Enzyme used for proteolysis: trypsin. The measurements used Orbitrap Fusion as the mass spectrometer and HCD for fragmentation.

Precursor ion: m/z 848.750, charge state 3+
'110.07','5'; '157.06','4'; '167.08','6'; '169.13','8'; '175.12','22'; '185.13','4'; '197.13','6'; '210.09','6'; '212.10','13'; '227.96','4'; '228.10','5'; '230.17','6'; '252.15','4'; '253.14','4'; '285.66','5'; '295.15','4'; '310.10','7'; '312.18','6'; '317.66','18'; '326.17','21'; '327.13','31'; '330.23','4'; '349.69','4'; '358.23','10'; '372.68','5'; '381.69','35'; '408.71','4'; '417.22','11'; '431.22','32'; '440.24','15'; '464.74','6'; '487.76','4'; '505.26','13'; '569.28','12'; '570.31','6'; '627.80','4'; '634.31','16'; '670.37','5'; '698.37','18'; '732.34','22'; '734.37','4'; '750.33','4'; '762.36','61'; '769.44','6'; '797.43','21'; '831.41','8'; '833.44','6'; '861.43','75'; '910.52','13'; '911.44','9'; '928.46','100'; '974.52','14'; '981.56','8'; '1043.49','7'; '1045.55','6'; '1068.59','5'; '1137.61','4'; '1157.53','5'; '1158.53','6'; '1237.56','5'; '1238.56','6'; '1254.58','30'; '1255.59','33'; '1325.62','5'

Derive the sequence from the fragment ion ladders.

Precursor neutral mass is 2543.228 Da (m/z 848.750, charge state 3+).

For the y series, read from the C-terminus and start from water plus a proton (19.018):
y1 175.12: +156.10 = R
y2 312.18: +137.06 = H
y3 440.24: +128.06 = Q
y4 569.28: +129.04 = E
y5 732.34: +163.06 = Y
y6 831.41: +99.07 = V
y7 928.46: +97.05 = P
y8 1043.49: +115.03 = D
y9 1157.53: +114.04 = N
y10 1254.58: +97.05 = P
y11 1325.62: +71.04 = A
Remaining mass between the last y ion and MH+: 1218.62 = residues left unassigned

The b-ion series, read from the N-terminus, with a start of 1.007 (one proton):
b1 358.23: +357.22 = Q with the terminal +229.16
b2 505.26: +147.03 = M(+15.99)
b3 634.31: +129.05 = E
b4 762.36: +128.05 = Q
b5 861.43: +99.07 = V
b6 974.52: +113.09 = L/I
b7 1045.55: +71.03 = A

Joining the ladders at b 1045.55 and y 1325.62: 174.07 = perhaps S + S

The steps fix [+229.1629]-QM[+15.9949]EQVLA[gap 174.07]APNDPVYEQHR, where a mass stands for residues that they leave open. I and L are not distinguished.

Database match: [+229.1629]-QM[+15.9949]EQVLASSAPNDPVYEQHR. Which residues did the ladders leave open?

SS accounts for the 174.07 gap (calc. 174.064).
Total: 2543.228 Da calculated, 2543.228 Da from the precursor.

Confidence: very strong, 99%
Fragment ions:
175.12 y1
312.18 y2
440.24 y3
569.28 y4
732.34 y5
831.41 y6
928.46 y7
464.74 y7 2+
1043.49 y8
1157.53 y9
1254.58 y10
627.80 y10 2+
1325.62 y11
358.23 b1
505.26 b2
634.31 b3
762.36 b4
861.43 b5
974.52 b6
1045.55 b7
295.15 y2-NH3
911.44 y7-NH3
1237.56 y10-NH3
570.31 b3-CH4SO
698.37 b4-CH4SO
797.43 b5-CH4SO
910.52 b6-CH4SO
981.56 b7-CH4SO
1068.59 b8-CH4SO
330.23 a1
734.37 a4
833.44 a5
169.13 internal-PV-CO
185.13 internal-LA
197.13 internal-PV
212.10 internal-PN
327.13 internal-PND
110.07 Imm-H
230.17 cleaved tag
1158.53 y9 iso1
1238.56 y10-NH3 iso1
1255.59 y10 iso1